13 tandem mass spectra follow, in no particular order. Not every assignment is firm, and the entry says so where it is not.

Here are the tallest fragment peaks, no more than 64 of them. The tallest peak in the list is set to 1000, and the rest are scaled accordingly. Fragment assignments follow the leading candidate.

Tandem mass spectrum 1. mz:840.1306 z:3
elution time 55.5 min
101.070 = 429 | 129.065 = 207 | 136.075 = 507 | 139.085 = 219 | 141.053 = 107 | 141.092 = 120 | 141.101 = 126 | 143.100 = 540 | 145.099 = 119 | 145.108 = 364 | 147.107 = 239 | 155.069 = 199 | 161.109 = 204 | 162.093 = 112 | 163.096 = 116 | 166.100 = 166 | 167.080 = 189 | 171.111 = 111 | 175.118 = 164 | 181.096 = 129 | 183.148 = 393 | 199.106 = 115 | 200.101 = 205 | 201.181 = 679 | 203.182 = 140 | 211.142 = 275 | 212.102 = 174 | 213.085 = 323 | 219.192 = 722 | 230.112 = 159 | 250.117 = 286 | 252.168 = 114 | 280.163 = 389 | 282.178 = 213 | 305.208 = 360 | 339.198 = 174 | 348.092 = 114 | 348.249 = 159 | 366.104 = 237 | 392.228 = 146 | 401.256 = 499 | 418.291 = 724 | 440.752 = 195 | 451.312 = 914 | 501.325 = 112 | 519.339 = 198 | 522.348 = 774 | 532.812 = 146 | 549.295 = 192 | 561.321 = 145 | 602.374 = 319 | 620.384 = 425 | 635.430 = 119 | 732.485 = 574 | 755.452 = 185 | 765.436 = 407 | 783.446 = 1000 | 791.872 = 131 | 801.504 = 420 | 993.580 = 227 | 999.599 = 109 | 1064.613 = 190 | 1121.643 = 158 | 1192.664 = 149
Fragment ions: Q immonium 101.070; internal-AG 129.065; Y immonium 136.075; internal-TP-CO 171.111; internal-TP-H2O 181.096; internal-PL-CO 183.148; internal-TP 199.106; internal-AQ 200.101; internal-PL 211.142; internal-QT-H2O 212.102; internal-QT 230.112; internal-PLA 282.178; tag ion 305.208; internal-PLAG 339.198; internal-PTS[+79.9663]-H2O 348.092; internal-PTS[+79.9663] 366.104; y5-H3PO4 2+ 401.256; b1 418.291; y1 451.312; b2-H2O 501.325; b2 519.339; y2 522.348; y7 2+ 549.295; b3-H2O 602.374; b3 620.384; y3 635.430; y4 732.485; a4 755.452; b4-H2O 765.436; b4 783.446; y5-H3PO4 801.504; b6 993.580; y7-H3PO4 999.599; b7 1064.613; b8 1121.643; b9 1192.664
Peptide call: [+304.2054]-LTTYPLAGAQTPTS[+79.9663]PLAK[+304.2054]
Certainty: 95%
Other possibilities: n/a

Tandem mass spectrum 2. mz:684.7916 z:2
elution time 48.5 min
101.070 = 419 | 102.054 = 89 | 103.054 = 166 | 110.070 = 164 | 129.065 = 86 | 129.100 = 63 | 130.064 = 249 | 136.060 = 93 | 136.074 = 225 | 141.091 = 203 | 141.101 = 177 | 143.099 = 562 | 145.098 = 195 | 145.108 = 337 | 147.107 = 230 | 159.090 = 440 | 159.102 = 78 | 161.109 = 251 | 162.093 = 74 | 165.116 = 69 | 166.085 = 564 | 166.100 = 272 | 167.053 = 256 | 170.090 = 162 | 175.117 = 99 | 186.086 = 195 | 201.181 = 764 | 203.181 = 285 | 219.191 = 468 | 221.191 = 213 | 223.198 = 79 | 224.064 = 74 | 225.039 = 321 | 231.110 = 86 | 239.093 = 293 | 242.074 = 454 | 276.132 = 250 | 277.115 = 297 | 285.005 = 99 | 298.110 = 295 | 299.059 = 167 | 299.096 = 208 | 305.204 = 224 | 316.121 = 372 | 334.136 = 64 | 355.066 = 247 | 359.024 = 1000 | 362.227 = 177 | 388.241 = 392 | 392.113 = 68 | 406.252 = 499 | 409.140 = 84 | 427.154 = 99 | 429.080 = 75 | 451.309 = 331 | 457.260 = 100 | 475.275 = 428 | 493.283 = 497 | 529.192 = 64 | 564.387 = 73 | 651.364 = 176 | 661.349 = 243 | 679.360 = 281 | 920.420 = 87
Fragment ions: Q immonium 101.070; W immonium 159.090; y1 166.085; y2-H2O 276.132; y2-NH3 277.115; y3-NH3 334.136; b1 406.252; b2-H2O 475.275; b2 493.283; a3 651.364; b3-H2O 661.349; b3 679.360
Peptide call: [+304.2054]-TSWGS[+79.9663]DGQF
Certainty: 95%
Other possibilities: n/a
From protein: Small ribosomal subunit protein uS2 (sta, P38979)
Protein's organism: Drosophila melanogaster

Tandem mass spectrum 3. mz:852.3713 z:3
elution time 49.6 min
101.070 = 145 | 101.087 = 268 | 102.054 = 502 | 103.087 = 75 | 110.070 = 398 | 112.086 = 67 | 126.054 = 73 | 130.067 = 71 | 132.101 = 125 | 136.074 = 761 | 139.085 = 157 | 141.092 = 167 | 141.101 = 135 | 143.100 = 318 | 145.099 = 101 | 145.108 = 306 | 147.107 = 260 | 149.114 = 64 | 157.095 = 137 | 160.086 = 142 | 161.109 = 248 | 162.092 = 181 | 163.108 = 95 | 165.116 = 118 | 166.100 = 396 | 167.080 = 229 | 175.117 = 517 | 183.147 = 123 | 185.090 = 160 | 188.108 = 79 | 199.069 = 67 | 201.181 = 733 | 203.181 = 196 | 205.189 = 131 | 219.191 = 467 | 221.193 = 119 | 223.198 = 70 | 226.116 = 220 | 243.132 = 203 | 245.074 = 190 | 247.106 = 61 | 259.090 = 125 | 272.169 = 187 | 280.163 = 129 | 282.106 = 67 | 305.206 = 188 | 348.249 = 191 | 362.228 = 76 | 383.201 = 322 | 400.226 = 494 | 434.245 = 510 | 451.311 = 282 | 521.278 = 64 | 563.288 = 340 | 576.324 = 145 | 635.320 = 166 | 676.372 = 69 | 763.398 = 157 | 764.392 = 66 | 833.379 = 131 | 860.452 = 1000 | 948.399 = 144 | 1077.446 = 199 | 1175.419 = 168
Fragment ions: Q immonium 101.070; E immonium 102.054; R-NH3 immonium 112.086; Y immonium 136.074; y1 175.117; tag ion 305.206; y3-NH3 383.201; y3 400.226; b1 434.245; b2 521.278; y4 563.288; b3 635.320; y5 676.372; y6 763.398; b5-H3PO4 833.379; y7 860.452; b6-H3PO4 948.399; b7-H3PO4 1077.446; b7 1175.419
Peptide call: [+304.2054]-ESNS[+79.9663]EDELEYDPSLYPQR
Certainty: 98%
Other possibilities: n/a

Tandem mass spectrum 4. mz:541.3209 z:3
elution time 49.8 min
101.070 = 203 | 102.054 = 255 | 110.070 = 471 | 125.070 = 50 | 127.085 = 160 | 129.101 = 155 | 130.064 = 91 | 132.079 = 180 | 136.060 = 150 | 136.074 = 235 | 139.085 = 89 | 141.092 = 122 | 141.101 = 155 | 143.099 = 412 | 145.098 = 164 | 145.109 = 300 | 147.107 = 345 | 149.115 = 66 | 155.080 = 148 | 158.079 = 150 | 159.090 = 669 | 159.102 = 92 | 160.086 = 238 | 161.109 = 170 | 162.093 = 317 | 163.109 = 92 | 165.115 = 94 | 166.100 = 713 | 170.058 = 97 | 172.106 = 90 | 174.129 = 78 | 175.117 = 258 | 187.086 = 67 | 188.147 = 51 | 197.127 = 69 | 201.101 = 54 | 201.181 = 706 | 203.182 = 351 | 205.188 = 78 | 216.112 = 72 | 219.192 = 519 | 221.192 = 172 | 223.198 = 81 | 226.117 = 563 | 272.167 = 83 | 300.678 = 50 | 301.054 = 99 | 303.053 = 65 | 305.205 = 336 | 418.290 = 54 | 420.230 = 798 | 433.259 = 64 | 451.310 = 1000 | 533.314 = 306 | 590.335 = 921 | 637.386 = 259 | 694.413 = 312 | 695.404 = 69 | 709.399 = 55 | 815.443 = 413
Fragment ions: Q immonium 101.070; W immonium 159.090; tag ion 305.205; b1 420.230; y1 451.310; b2 533.314; b3 590.335; y2 637.386; y3 694.413; b5 815.443
Peptide call: [+304.2054]-DLGPQIGWK[+304.2054]
Certainty: 99%
Other possibilities: n/a

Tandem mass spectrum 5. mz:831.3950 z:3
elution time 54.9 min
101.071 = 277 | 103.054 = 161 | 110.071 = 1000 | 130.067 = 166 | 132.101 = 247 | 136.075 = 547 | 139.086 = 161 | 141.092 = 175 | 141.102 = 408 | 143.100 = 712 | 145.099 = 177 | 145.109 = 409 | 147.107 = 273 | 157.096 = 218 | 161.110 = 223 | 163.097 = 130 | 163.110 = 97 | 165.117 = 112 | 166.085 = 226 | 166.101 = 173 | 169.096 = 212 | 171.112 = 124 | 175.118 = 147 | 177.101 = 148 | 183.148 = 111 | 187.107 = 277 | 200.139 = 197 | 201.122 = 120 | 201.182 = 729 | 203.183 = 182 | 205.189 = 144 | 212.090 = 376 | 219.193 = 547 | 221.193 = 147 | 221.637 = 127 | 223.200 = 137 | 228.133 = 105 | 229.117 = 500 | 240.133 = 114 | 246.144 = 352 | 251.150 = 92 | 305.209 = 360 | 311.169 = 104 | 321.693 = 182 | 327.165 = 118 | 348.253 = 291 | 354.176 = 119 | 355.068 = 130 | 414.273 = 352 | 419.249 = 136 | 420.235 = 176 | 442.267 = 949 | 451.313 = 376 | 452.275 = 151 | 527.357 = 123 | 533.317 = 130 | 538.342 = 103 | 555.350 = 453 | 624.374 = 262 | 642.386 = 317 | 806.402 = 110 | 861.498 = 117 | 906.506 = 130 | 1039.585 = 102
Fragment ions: Q immonium 101.071; H immonium 110.071; y1 132.101; b1 2+ 221.637; y2-H2O 228.133; y2-NH3 229.117; y2 246.144; tag ion 305.209; b3 2+ 321.693; internal-PTQ 327.165; a1 414.273; b1 442.267; a2 527.357; b2 555.350; b3-H2O 624.374; b3 642.386; b7 1039.585
Peptide call: [+304.2054]-HISPTQASS[+79.9663]PTHLDADGFNI
Certainty: 45%
Other possibilities: [+304.2054]-HISPTQAS[+79.9663]SPTHLDADGFNI, 30%; [+304.2054]-HISPT[+79.9663]QASSPTHLDADGFNI, 10%
The fragments leave the site open.
From protein: CG12395-PA (Spef1a, Q9VXK2)
Protein's organism: Drosophila melanogaster

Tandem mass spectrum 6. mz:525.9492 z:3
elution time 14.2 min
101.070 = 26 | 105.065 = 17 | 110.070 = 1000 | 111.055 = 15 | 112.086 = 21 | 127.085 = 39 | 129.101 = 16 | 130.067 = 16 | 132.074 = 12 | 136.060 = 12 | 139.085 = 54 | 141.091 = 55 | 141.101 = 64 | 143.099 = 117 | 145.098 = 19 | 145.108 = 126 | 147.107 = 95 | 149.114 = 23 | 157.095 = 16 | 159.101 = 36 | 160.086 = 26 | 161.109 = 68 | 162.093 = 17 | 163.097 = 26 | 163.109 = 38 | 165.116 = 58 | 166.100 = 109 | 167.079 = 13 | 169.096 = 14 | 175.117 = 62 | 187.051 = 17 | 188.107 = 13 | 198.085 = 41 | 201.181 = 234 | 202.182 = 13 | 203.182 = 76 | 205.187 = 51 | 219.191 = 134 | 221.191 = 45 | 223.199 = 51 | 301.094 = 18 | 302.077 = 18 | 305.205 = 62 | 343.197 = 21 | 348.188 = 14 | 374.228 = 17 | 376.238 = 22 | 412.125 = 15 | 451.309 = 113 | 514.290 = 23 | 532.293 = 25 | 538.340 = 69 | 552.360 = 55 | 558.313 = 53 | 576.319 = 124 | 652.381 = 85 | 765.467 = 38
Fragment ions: H immonium 110.070; y1 451.309; y2 538.340; b3-H3PO4 576.319; y3 652.381; y4 765.467
Peptide call: [+304.2054]-S[+79.9663]TTHLNSK[+304.2054]
Certainty: 50%
Other possibilities: [+304.2054]-STT[+79.9663]HLNSK[+304.2054], 30%; [+304.2054]-ST[+79.9663]THLNSK[+304.2054], 10%
The fragments leave the site open.
From protein: LD28380p (anon-WO0140519.52, Q8SWW4)
Protein's organism: Drosophila melanogaster

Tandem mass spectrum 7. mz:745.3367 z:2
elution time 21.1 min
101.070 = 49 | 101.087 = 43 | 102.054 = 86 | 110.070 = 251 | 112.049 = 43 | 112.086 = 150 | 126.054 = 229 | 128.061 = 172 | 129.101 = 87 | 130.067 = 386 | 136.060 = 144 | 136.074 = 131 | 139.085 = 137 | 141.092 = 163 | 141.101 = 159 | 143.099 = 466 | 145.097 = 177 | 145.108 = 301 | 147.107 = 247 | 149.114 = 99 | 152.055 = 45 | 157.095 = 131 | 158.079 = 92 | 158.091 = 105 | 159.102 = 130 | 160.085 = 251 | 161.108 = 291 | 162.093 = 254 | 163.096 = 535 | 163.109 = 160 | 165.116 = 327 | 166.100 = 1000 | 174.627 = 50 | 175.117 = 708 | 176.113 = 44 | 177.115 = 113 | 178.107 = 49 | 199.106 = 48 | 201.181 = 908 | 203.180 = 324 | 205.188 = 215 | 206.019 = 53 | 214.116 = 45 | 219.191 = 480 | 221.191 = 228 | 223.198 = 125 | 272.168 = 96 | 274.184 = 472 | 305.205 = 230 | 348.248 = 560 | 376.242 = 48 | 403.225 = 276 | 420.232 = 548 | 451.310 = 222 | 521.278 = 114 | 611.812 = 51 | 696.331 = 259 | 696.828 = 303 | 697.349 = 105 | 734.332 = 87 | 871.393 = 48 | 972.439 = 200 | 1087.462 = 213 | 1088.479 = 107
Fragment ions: E immonium 102.054; H immonium 110.070; R-NH3 immonium 112.086; y1-NH3 158.091; y1 175.117; y2 274.184; y3 403.225; b1 420.232; b2 521.278; prec-H3PO4 2+ 696.331; prec-H3PO4 2+ 13C 696.828; y6-H3PO4 734.332; y7-H3PO4 871.393; y8-H3PO4 972.439
Peptide call: [+304.2054]-DTHS[+79.9663]FDEVR
Certainty: 99%
Other possibilities: n/a
From protein: Protein encore (enc, Q8MSX1)
Protein's organism: Drosophila melanogaster

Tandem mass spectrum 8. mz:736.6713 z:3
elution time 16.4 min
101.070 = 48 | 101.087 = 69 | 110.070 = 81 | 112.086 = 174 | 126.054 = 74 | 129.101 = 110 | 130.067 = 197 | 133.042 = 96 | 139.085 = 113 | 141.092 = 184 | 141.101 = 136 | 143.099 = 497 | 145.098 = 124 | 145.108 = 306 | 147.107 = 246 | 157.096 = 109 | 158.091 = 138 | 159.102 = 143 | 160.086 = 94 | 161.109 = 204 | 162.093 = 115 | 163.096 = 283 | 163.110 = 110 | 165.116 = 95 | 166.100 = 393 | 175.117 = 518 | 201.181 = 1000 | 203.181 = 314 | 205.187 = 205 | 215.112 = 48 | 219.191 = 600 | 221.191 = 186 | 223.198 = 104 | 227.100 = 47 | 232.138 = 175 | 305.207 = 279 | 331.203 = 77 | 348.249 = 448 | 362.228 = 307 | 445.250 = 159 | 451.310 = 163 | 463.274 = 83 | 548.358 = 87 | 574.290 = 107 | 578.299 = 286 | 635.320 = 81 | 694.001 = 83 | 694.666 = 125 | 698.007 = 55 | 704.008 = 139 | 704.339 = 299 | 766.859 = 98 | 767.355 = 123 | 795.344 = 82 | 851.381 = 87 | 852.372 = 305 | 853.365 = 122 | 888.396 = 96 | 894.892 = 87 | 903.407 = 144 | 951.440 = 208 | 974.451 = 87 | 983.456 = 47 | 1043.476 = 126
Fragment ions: R-NH3 immonium 112.086; C(cam) immonium 133.042; y1-NH3 158.091; y1 175.117; y2-NH3 215.112; y2 232.138; tag ion 305.207; y3 331.203; b1 362.228; y4 445.250; b2 463.274; y5 574.290; b3 578.299; b4 635.320; prec-H3PO4 3+ 704.008; prec-H3PO4 3+ 13C 704.339; y15-H3PO4 2+ 766.859; a5 767.355; b5 795.344; b6 852.372; b7 951.440; y9-NH3 974.451
Peptide call: [+304.2054]-GTDGC[+57.0215]GVVS[+79.9663]SSSRENVGR
Certainty: 65%
Other possibilities: [+304.2054]-GTDGC[+57.0215]GVVSSS[+79.9663]SRENVGR, 10%; [+304.2054]-GTDGC[+57.0215]GVVSSSS[+79.9663]RENVGR, 10%; [+304.2054]-GTDGC[+57.0215]GVVSS[+79.9663]SSRENVGR, 10%
The fragments leave the site open.
From protein: GH06923p (Reps, Q8MQS4)
Protein's organism: Drosophila melanogaster

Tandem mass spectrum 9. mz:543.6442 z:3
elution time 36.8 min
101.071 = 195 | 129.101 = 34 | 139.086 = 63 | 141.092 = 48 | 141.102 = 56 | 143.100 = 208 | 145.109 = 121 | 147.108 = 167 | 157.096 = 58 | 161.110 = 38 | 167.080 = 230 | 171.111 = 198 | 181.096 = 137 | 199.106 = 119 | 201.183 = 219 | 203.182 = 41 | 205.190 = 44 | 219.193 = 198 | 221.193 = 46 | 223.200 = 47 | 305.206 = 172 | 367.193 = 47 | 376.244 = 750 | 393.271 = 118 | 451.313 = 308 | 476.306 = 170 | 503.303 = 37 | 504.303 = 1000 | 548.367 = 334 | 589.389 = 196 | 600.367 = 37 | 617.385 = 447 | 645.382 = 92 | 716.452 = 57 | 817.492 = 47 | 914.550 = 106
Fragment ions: Q immonium 101.071; internal-PT-CO 171.111; internal-PT-H2O 181.096; internal-PT 199.106; b1 376.244; y1 451.313; a2 476.306; b2 504.303; y2 548.367; a3 589.389; b3 617.385; y4-H3PO4 716.452; y5-H3PO4 817.492; b6 914.550
Peptide call: [+304.2054]-AQLPTVS[+79.9663]PK[+304.2054]
Certainty: 95%
Other possibilities: n/a
From protein: LD44824p (vlc, Q7K1T1)
Protein's organism: Drosophila melanogaster

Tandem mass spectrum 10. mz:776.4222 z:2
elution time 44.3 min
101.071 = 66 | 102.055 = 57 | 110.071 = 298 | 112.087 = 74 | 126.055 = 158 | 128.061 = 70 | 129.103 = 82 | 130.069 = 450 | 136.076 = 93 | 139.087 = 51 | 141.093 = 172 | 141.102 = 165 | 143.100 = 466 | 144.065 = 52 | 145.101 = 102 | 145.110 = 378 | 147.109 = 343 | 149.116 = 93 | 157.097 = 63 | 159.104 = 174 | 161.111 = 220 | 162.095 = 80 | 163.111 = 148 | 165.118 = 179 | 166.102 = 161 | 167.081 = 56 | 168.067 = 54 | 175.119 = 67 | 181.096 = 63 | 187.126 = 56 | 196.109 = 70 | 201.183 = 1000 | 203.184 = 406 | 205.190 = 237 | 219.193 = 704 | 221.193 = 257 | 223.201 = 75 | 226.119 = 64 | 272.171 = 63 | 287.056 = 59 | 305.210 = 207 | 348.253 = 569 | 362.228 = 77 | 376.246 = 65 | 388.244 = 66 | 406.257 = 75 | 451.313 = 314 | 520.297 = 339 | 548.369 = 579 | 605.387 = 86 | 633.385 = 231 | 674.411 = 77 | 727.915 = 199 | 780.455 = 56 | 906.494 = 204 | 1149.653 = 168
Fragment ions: tag ion 305.210; b1 406.257; y1 451.313; b2 520.297; y2 548.369; a3 605.387; b3 633.385; y4-H3PO4 674.411; b4 780.455; b6-H3PO4 906.494
Peptide call: [+304.2054]-TNIFGS[+79.9663]PK[+304.2054]
Certainty: 99%
Other possibilities: n/a
From protein: LD23835p (BubR1, Q7KN56)
Protein's organism: Drosophila melanogaster

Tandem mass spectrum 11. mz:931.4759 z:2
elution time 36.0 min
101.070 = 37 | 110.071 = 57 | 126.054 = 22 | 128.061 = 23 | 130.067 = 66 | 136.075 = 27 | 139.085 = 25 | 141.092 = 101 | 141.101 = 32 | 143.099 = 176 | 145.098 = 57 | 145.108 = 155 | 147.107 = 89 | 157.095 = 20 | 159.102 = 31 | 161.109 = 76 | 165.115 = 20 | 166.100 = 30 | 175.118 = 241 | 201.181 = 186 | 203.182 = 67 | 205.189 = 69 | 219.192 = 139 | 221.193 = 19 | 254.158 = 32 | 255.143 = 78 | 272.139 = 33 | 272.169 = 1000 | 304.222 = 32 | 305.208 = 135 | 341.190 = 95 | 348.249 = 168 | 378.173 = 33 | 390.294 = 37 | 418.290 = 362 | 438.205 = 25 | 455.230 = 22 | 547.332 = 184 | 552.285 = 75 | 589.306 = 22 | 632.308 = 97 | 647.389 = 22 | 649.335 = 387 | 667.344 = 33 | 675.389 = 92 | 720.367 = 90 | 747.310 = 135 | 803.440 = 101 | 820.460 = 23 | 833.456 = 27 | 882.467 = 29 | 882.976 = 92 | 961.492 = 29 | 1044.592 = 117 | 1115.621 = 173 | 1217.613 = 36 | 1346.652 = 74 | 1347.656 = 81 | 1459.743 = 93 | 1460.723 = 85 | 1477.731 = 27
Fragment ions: Q immonium 101.070; y1 175.118; y2-H2O 254.158; y2-NH3 255.143; y2 272.169; tag ion 305.208; y3-H3PO4 341.190; a1 390.294; b1 418.290; y4-H3PO4 455.230; b2 547.332; y5-H3PO4 552.285; a3 647.389; y6-H3PO4 649.335; b3 675.389; y7-H3PO4 720.367; y6 747.310; b4 803.440; y8-H3PO4 833.456; b6 1044.592; b7 1115.621; y11-H3PO4 1217.613; y12-H3PO4 1346.652; y12-H3PO4 13C 1347.656
Peptide call: [+304.2054]-LEQQQLAPPNS[+79.9663]PR
Certainty: 99%
Other possibilities: n/a
From protein: LD28380p (anon-WO0140519.52, Q8SWW4)
Protein's organism: Drosophila melanogaster

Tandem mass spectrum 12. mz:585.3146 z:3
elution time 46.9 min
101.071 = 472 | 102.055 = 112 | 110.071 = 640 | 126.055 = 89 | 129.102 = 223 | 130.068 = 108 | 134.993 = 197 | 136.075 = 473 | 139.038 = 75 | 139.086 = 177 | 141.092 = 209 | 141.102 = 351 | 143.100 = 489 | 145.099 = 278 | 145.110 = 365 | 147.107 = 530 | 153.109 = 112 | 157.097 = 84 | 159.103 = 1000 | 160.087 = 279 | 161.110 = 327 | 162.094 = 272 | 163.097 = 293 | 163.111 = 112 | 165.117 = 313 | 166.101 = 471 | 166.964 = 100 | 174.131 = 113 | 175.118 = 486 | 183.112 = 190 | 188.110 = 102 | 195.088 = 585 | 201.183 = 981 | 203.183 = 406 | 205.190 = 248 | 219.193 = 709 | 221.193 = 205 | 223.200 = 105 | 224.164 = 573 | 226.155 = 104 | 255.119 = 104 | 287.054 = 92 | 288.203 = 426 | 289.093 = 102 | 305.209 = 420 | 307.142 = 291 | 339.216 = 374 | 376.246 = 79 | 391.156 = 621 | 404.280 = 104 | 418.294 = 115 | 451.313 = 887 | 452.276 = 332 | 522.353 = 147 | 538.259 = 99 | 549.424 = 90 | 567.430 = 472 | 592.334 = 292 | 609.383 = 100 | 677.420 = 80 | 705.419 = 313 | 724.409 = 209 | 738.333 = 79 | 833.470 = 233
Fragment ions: Q immonium 101.071; tag ion 305.209; y1 451.313; b1 452.276; y2 522.353; b3-H3PO4 592.334; y3 609.383; b4-H3PO4 705.419; y4 724.409; b5-H3PO4 833.470
Peptide call: [+304.2054]-FAS[+79.9663]IQVDSAK[+304.2054]
Certainty: 90%
Other possibilities: n/a
From protein: 26S proteasome non-ATPase regulatory subunit 2 (Rpn1, Q9VW54)
Protein's organism: Drosophila melanogaster

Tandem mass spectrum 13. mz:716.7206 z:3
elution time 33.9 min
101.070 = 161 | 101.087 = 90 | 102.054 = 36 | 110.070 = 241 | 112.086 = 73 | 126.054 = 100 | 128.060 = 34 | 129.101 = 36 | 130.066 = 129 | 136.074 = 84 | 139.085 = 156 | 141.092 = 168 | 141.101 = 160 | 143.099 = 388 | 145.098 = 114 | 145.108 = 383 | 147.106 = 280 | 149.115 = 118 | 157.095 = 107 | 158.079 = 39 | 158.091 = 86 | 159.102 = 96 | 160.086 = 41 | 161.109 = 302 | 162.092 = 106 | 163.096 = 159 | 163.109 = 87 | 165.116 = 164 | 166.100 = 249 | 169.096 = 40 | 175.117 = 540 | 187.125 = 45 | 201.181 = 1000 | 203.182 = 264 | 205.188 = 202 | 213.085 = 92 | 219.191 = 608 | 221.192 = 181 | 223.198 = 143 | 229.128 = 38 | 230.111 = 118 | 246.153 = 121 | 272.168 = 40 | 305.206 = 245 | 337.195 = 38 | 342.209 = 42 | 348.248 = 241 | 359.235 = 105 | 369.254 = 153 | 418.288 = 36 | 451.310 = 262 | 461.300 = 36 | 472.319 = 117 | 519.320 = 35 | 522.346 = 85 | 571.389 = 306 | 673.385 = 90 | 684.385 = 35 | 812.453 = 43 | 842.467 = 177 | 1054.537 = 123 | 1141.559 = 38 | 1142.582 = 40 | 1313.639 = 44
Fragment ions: R-NH3 immonium 112.086; y1-NH3 158.091; y1 175.117; y2-NH3 229.128; y2 246.153; y3-NH3 342.209; y3 359.235; b1 2+ 369.254; y4 472.319; y5 571.389; y8-H3PO4 842.467; y10-H3PO4 1054.537; y11-H3PO4 1141.559; y13-H3PO4 1313.639
Peptide call: [+304.2054]-K[+304.2054]ATSPDS[+79.9663]SDVIIAR
Certainty: 50%
Other possibilities: [+304.2054]-K[+304.2054]ATSPDSS[+79.9663]DVIIAR, 45%
The fragments leave the site open.
From protein: Cuticular protein 49Ae (Cpr49Ae, Q95RB2)
Protein's organism: Drosophila melanogaster

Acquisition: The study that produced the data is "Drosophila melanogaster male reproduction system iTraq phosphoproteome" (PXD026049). The analysed material came from Drosophila melanogaster. Recorded for this sample: material: male reproductive system (testis, accessory gland, ejaculatory duct, ejaculatory bulb); extract: TiO2 phosphopeptide enrichment; mixed conditions: Wolbachia wMel-infected and uninfected males, 3 replicates each. The protein sample was treated with trypsin for digestion. Fragment spectra were generated by HCD and measured on Q Exactive HF.